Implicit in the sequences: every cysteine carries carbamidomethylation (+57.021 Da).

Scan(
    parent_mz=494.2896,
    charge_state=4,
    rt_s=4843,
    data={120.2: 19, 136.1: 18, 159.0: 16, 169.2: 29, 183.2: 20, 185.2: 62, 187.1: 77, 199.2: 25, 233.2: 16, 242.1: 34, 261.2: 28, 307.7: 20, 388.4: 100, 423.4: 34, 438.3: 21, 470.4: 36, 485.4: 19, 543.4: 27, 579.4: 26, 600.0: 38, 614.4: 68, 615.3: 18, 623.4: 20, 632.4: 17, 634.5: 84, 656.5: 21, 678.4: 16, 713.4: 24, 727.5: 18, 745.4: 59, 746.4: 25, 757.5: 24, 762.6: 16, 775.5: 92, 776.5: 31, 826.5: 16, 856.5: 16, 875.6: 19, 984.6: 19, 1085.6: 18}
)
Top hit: THLLGRPVIRVSGAENVR
Probability correct: 0.40
Neutral mass: 1973.129 Da
Assigned peaks:
* 388.4 = y3
* 579.4 = y16³⁺
* 120.2 = b2²⁺
* 233.2 = b4²⁺
* 678.4 = b6
* 775.5 = b7
* 757.5 = b7-H2O
* 856.5 = b8-H2O
* 656.5 = b12-H2O²⁺
* 776.5 = b7+i

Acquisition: Derived from Homo sapiens. Digestion: trypsin. Instrument: Orbitrap Eclipse, HCD. Fragment m/z values are accurate only to about 0.5.